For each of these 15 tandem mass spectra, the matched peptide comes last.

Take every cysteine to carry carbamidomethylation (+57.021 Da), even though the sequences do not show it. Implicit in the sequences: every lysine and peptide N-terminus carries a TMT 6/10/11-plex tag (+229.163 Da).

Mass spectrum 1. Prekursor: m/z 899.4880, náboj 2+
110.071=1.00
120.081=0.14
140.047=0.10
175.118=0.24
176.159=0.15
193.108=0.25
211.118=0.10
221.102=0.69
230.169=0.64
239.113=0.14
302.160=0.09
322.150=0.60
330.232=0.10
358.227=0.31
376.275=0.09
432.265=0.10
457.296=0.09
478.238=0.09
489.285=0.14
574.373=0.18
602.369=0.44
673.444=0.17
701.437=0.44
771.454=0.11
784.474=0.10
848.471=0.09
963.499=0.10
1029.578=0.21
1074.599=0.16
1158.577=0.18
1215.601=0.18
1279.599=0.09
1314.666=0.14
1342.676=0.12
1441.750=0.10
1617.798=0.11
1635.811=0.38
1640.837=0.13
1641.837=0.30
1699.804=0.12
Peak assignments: 120.081 -> Imm-F | 175.118 -> y1 | 230.169 -> cleaved tag | 330.232 -> a1 | 358.227 -> b1 | 457.296 -> b2 | 771.454 -> b5
Possible peptides:
1. QVSQVFQTIEFSR	90%
Measured neutral mass: 1796.961 Da

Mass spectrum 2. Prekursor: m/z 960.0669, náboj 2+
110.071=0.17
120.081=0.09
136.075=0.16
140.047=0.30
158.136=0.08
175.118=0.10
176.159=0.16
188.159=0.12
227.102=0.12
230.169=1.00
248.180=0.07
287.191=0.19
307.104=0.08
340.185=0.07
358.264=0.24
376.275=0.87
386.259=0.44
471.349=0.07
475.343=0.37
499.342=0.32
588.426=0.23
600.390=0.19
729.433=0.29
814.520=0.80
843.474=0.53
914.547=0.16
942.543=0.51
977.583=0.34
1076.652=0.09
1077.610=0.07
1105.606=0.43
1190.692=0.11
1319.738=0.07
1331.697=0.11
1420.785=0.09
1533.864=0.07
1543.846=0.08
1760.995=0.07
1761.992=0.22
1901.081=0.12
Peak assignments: 136.075 -> Imm-Y | 227.102 -> int(PE) | 230.169 -> cleaved tag | 287.191 -> b1 | 340.185 -> int(PEI) | 358.264 -> a2 | 376.275 -> y1 | 386.259 -> b2 | 471.349 -> a3 | 475.343 -> y2 | 499.342 -> b3 | 588.426 -> y3 | 600.390 -> b4 | 729.433 -> b5 | 814.520 -> y5 | 843.474 -> b6 | 914.547 -> a7 | 942.543 -> b7 | 977.583 -> y6 | 1076.652 -> y7 | 1077.610 -> a8 | 1105.606 -> b8 | 1190.692 -> y8 | 1319.738 -> y9 | 1331.697 -> b10 | 1420.785 -> y10 | 1533.864 -> y11 | 1543.846 -> b12
Possible peptides:
1. GVLTENVYPEIVK	99%
Measured neutral mass: 1918.119 Da

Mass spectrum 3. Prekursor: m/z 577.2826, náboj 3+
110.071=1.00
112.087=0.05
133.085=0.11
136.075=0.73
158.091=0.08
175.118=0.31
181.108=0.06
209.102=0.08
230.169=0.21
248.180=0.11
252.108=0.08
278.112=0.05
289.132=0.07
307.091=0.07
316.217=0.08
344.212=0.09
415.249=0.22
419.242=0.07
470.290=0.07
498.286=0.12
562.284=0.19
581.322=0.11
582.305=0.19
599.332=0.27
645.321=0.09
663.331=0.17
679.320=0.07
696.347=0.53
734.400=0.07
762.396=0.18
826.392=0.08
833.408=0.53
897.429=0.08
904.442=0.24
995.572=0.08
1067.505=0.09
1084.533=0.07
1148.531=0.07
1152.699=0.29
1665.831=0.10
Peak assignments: 110.071 -> Imm-H | 112.087 -> Imm-R-NH3 | 136.075 -> Imm-Y | 158.091 -> y1-NH3 | 175.118 -> y1 | 181.108 -> int(AH-CO) | 209.102 -> int(AH) | 230.169 -> cleaved tag | 252.108 -> int(HN) | 278.112 -> int(NY) | 289.132 -> y2-NH3 | 316.217 -> a1 | 344.212 -> b1 | 415.249 -> b2 | 419.242 -> y3 | 498.286 -> b3-CH4SO | 562.284 -> b3 | 582.305 -> y4 | 599.332 -> b4-CH4SO | 645.321 -> b4-H2O | 663.331 -> b4 | 679.320 -> y5-NH3 | 696.347 -> y5 | 762.396 -> b5-CH4SO | 826.392 -> b5 | 833.408 -> y6 | 897.429 -> b6 | 904.442 -> y7 | 1067.505 -> y8 | 1084.533 -> b8-CH4SO | 1148.531 -> b8
Possible peptides:
1. NAM(ox)TYAHNYLMR	99%
Measured neutral mass: 1728.826 Da

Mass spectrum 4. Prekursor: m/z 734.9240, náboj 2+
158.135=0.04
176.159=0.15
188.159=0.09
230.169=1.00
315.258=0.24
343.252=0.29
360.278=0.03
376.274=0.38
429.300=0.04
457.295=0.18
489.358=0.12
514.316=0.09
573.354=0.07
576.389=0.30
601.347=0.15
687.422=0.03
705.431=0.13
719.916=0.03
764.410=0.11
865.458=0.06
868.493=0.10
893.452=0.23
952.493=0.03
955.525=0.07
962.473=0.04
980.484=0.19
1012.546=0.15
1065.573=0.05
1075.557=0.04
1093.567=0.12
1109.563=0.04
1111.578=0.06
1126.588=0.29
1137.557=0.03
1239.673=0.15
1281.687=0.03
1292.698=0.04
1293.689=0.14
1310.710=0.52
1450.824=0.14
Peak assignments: 230.169 -> cleaved tag | 315.258 -> a1 | 343.252 -> b1 | 376.274 -> y1 | 429.300 -> a2 | 457.295 -> b2 | 489.358 -> y2 | 514.316 -> b3 | 573.354 -> a4 | 576.389 -> y3 | 601.347 -> b4 | 687.422 -> y4-H2O | 705.431 -> y4 | 764.410 -> b5 | 865.458 -> a6 | 868.493 -> y5 | 893.452 -> b6 | 952.493 -> a7 | 955.525 -> y6 | 962.473 -> b7-H2O | 980.484 -> b7 | 1012.546 -> y7 | 1065.573 -> a8 | 1075.557 -> b8-H2O | 1093.567 -> b8 | 1109.563 -> y8-NH3 | 1126.588 -> y8
Possible peptides:
1. LNGSYESLK	99%
Measured neutral mass: 1467.833 Da

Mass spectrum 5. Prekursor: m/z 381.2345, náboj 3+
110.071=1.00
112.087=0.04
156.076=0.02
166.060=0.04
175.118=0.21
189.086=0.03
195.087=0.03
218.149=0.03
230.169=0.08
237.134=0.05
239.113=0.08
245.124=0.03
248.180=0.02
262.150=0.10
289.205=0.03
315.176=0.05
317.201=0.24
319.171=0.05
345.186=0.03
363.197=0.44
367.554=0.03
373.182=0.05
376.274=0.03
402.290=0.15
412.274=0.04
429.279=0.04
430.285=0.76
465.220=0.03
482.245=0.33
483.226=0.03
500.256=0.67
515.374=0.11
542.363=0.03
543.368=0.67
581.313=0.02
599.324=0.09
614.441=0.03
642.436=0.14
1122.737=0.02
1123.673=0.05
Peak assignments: 110.071 -> Imm-H | 112.087 -> Imm-R-NH3 | 175.118 -> y1 | 189.086 -> int(TS) | 230.169 -> cleaved tag | 237.134 -> int(VH) | 239.113 -> int(HT) | 245.124 -> y2-NH3 | 262.150 -> y2 | 289.205 -> a1 | 317.201 -> b1 | 345.186 -> y3-H2O | 363.197 -> y3 | 402.290 -> a2 | 412.274 -> b2-H2O | 430.285 -> b2 | 482.245 -> y4-H2O | 483.226 -> y4-NH3 | 500.256 -> y4 | 515.374 -> a3 | 543.368 -> b3 | 581.313 -> y5-H2O | 599.324 -> y5 | 614.441 -> a4 | 642.436 -> b4
Possible peptides:
1. SLLVHTSR	99%
Measured neutral mass: 1140.682 Da

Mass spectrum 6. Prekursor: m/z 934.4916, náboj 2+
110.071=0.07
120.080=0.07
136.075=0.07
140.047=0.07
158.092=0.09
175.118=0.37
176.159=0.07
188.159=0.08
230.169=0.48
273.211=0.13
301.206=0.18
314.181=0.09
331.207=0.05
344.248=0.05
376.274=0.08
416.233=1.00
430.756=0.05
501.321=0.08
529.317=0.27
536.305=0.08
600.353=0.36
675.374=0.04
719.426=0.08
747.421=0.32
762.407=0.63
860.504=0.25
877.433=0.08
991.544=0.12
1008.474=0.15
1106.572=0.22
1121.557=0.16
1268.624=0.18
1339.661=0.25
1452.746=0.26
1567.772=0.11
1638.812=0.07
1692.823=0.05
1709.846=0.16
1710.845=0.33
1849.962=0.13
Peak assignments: 120.080 -> Imm-F | 158.092 -> y1-NH3 | 175.118 -> y1 | 230.169 -> cleaved tag | 273.211 -> a1 | 301.206 -> b1 | 314.181 -> y3-NH3 | 331.207 -> y3 | 416.233 -> b2 | 501.321 -> a3 | 529.317 -> b3 | 600.353 -> b4 | 675.374 -> y7 | 719.426 -> a5 | 747.421 -> b5 | 762.407 -> y8 | 860.504 -> b6 | 877.433 -> y9 | 991.544 -> b7 | 1008.474 -> y10 | 1106.572 -> b8 | 1121.557 -> y11 | 1268.624 -> y12 | 1339.661 -> y13 | 1452.746 -> y14 | 1567.772 -> y15
Possible peptides:
1. ADIAFLMDSSGSIGVR	99%
Measured neutral mass: 1866.969 Da

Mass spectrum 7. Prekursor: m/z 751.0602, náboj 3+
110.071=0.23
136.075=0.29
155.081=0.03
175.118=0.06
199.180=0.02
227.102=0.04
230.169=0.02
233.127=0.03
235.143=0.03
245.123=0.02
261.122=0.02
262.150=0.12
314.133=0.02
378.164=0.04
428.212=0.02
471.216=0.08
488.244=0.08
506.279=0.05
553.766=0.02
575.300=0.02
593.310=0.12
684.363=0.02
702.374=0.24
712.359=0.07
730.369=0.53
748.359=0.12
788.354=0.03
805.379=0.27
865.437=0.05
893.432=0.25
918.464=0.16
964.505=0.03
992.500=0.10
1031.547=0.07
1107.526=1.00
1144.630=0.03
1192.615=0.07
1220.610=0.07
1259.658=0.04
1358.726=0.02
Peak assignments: 110.071 -> Imm-H | 136.075 -> Imm-Y | 155.081 -> int(GP) | 175.118 -> y1 | 227.102 -> int(PE) | 230.169 -> cleaved tag | 233.127 -> int(PY-CO) | 245.123 -> y2-NH3 | 261.122 -> int(PY) | 262.150 -> y2 | 314.133 -> int(PES) | 378.164 -> int(YVD) | 471.216 -> y4-NH3 | 488.244 -> y4 | 506.279 -> b2 | 575.300 -> b3-H2O | 593.310 -> b3 | 702.374 -> a4 | 712.359 -> b4-H2O | 730.369 -> b4 | 748.359 -> y6 | 788.354 -> y7-NH3 | 805.379 -> y7 | 865.437 -> a5 | 893.432 -> b5 | 918.464 -> y8 | 964.505 -> a6 | 992.500 -> b6 | 1031.547 -> y9 | 1107.526 -> b7 | 1144.630 -> y10 | 1192.615 -> a8 | 1220.610 -> b8 | 1259.658 -> y11 | 1358.726 -> y12
Possible peptides:
1. FESHYVDILIGPYPESR	99%
Measured neutral mass: 2250.159 Da

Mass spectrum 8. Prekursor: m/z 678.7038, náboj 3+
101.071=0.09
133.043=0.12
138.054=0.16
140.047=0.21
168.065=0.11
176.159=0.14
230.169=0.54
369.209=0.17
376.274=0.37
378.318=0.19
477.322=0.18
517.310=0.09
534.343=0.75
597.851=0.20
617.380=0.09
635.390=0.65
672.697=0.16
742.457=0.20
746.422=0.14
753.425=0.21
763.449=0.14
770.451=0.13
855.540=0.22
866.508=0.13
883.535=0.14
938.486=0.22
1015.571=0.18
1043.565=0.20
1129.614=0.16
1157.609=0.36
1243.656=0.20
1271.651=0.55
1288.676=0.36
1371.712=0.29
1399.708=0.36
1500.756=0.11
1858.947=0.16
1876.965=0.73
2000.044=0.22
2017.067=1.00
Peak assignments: 101.071 -> Imm-Q | 133.043 -> Imm-C(cam) | 230.169 -> cleaved tag | 376.274 -> y1 | 477.322 -> y2 | 517.310 -> b2 | 534.343 -> y3 | 617.380 -> y4-H2O | 635.390 -> y4 | 672.697 -> precursor-H2O+++ | 742.457 -> a5 | 746.422 -> y5-NH3 | 753.425 -> b5-NH3 | 763.449 -> y5 | 770.451 -> b5 | 855.540 -> a6 | 866.508 -> b6-NH3 | 883.535 -> b6 | 1015.571 -> a7 | 1043.565 -> b7 | 1129.614 -> a8 | 1157.609 -> b8 | 1243.656 -> a9 | 1271.651 -> b9 | 1371.712 -> a10 | 1399.708 -> b10 | 1500.756 -> b11
Possible peptides:
1. MRPGVICNNQTGTK	99%
Measured neutral mass: 2033.090 Da

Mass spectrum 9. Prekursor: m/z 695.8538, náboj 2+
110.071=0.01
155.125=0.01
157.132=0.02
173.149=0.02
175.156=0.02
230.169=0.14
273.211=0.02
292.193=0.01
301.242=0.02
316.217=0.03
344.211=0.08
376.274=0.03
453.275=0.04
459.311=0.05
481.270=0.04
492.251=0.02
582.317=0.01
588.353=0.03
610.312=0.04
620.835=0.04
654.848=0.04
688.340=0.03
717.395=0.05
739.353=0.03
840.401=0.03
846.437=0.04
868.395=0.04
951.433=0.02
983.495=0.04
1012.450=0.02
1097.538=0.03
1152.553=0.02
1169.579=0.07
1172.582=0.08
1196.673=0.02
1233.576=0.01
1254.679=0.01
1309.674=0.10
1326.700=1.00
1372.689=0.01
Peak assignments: 110.071 -> Imm-H | 230.169 -> cleaved tag | 316.217 -> a1 | 344.211 -> b1 | 376.274 -> y1 | 453.275 -> a2 | 459.311 -> y2-CH4SO | 481.270 -> b2 | 582.317 -> a3 | 588.353 -> y3-CH4SO | 610.312 -> b3 | 717.395 -> y4-CH4SO | 739.353 -> b4 | 840.401 -> a5 | 846.437 -> y5-CH4SO | 868.395 -> b5 | 951.433 -> b6-CH4SO | 983.495 -> y6-CH4SO
Possible peptides:
1. NHEEEM(ox)K	90%
Measured neutral mass: 1389.693 Da

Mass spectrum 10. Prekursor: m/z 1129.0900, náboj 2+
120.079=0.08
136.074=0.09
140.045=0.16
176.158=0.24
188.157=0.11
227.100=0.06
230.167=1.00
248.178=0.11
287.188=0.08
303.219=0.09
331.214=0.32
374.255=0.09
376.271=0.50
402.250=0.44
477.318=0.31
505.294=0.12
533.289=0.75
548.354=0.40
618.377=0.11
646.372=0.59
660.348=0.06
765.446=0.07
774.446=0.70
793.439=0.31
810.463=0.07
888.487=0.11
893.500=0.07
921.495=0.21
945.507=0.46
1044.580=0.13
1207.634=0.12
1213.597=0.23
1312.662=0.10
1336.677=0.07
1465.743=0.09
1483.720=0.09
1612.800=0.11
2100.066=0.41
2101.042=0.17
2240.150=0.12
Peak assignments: 120.079 -> Imm-F | 136.074 -> Imm-Y | 227.100 -> int(PE) | 230.167 -> cleaved tag | 303.219 -> a1 | 331.214 -> b1 | 374.255 -> a2 | 376.271 -> y1 | 402.250 -> b2 | 477.318 -> y2 | 505.294 -> a3 | 533.289 -> b3 | 548.354 -> y3 | 618.377 -> a4 | 646.372 -> b4 | 765.446 -> a5 | 774.446 -> y5 | 793.439 -> b5 | 888.487 -> y6 | 893.500 -> a6 | 921.495 -> b6 | 945.507 -> y7 | 1044.580 -> y8 | 1207.634 -> y9 | 1213.597 -> b8 | 1312.662 -> b9 | 1336.677 -> y10 | 1483.720 -> b11
Possible peptides:
1. TAMLFQEYVGNPEATK	99%
Measured neutral mass: 2256.165 Da

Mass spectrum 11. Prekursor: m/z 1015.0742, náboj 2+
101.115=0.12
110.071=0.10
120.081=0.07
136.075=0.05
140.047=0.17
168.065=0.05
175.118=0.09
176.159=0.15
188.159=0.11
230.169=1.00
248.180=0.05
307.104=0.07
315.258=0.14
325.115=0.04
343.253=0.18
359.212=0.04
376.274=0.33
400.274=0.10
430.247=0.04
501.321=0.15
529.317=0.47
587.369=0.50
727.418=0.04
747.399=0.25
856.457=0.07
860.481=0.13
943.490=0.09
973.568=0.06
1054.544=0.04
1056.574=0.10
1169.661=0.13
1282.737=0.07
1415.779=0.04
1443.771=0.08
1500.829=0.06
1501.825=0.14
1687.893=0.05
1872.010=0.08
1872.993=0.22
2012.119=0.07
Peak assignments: 230.169 -> cleaved tag | 315.258 -> a1 | 343.253 -> b1 | 376.274 -> y1 | 400.274 -> b2 | 501.321 -> a3 | 529.317 -> b3 | 587.369 -> y3 | 727.418 -> b5 | 747.399 -> y4 | 856.457 -> b6 | 860.481 -> y5 | 943.490 -> b7 | 973.568 -> y6 | 1056.574 -> b8 | 1169.661 -> b9 | 1282.737 -> b10 | 1500.829 -> y11
Possible peptides:
1. LGEPTESLLLCPNK	99%
Measured neutral mass: 2028.134 Da

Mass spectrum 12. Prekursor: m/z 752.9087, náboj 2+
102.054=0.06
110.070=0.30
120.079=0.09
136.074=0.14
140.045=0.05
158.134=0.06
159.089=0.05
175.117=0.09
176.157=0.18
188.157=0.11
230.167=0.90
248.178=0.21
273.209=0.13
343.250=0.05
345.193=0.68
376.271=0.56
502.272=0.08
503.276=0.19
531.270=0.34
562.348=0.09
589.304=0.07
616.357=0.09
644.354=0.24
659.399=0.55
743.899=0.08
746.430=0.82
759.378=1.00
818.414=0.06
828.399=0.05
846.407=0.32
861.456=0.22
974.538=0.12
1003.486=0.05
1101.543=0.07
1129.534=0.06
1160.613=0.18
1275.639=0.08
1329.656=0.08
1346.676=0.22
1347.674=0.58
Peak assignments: 159.089 -> Imm-W | 230.167 -> cleaved tag | 345.193 -> b1 | 376.271 -> y1 | 503.276 -> a2 | 531.270 -> b2 | 562.348 -> y2 | 616.357 -> a3 | 644.354 -> b3 | 659.399 -> y3 | 743.899 -> precursor-H2O++ | 746.430 -> y4 | 759.378 -> b4 | 818.414 -> a5 | 828.399 -> b5-H2O | 846.407 -> b5 | 861.456 -> y5 | 974.538 -> y6 | 1101.543 -> a7 | 1129.534 -> b7 | 1160.613 -> y7
Possible peptides:
1. DWLDSPWK	99%
Measured neutral mass: 1503.803 Da

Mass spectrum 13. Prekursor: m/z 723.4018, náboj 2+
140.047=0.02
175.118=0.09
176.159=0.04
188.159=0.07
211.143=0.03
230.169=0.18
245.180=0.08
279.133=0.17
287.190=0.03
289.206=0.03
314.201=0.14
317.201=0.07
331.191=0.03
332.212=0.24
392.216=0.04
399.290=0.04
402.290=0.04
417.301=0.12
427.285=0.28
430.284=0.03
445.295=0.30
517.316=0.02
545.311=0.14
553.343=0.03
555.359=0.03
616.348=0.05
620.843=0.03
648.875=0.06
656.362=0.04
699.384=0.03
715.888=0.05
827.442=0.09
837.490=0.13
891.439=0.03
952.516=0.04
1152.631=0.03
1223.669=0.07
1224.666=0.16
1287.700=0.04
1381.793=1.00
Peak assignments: 175.118 -> y1 | 230.169 -> cleaved tag | 289.206 -> a1 | 317.201 -> b1 | 402.290 -> a2 | 430.284 -> b2 | 517.316 -> a3 | 545.311 -> b3 | 555.359 -> y5 | 616.348 -> b4 | 699.384 -> b5-CH4SO | 827.442 -> b6-CH4SO | 837.490 -> y8-CH4SO | 891.439 -> b6 | 952.516 -> y9-CH4SO
Possible peptides:
1. SIDAM(ox)QPLLGR	90%
Measured neutral mass: 1444.789 Da

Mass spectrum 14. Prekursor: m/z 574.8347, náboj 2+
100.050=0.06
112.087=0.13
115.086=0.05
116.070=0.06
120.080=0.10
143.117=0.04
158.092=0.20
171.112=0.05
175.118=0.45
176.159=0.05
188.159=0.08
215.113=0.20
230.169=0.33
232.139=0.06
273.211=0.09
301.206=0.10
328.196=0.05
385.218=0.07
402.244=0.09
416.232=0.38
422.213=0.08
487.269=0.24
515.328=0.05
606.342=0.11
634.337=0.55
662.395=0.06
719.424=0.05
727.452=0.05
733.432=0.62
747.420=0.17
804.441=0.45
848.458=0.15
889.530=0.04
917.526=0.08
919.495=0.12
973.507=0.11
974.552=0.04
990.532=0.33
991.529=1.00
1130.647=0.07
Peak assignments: 112.087 -> Imm-R-NH3 | 120.080 -> Imm-F | 143.117 -> int(IG-CO) | 158.092 -> y1-NH3 | 171.112 -> int(IG) | 175.118 -> y1 | 215.113 -> y2-NH3 | 230.169 -> cleaved tag | 232.139 -> y2 | 273.211 -> a1 | 301.206 -> b1 | 328.196 -> y3-NH3 | 385.218 -> y4-NH3 | 402.244 -> y4 | 416.232 -> b2 | 487.269 -> b3 | 515.328 -> y5 | 606.342 -> a4 | 634.337 -> b4 | 662.395 -> y6 | 719.424 -> a5 | 733.432 -> y7 | 747.420 -> b5 | 804.441 -> b6 | 848.458 -> y8 | 889.530 -> a7 | 917.526 -> b7 | 974.552 -> b8
Possible peptides:
1. ADAFIGLGR	99%
Measured neutral mass: 1147.655 Da

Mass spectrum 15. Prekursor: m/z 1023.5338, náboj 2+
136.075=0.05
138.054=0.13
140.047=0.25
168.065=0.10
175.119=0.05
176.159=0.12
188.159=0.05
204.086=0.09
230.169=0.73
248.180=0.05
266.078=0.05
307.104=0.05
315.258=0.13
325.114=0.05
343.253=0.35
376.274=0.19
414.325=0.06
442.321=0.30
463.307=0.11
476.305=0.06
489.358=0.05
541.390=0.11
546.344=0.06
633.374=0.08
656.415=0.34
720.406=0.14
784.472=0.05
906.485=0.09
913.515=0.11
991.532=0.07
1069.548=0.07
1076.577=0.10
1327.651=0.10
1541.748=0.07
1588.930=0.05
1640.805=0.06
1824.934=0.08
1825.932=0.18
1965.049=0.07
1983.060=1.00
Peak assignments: 136.075 -> Imm-Y | 230.169 -> cleaved tag | 315.258 -> a1 | 343.253 -> b1 | 376.274 -> y1 | 414.325 -> a2 | 442.321 -> b2 | 463.307 -> y2 | 541.390 -> b3 | 546.344 -> y3-CH4SO | 633.374 -> y4-CH4SO | 656.415 -> b4 | 720.406 -> y5-CH4SO | 784.472 -> b5 | 906.485 -> y6-CH4SO | 913.515 -> b6 | 991.532 -> precursor-CH4SO++ | 1069.548 -> y7-CH4SO | 1076.577 -> b7
Possible peptides:
1. LVVDQEYWSSM(ox)SK	99%
Measured neutral mass: 2045.053 Da

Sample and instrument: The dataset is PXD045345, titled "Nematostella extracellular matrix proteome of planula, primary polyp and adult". The sample derives from Nematostella vectensis. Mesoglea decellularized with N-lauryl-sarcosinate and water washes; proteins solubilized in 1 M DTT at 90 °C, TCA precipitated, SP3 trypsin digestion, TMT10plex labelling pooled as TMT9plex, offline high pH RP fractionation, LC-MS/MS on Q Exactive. The proteins had been digested by trypsin. MS instrument: Q Exactive.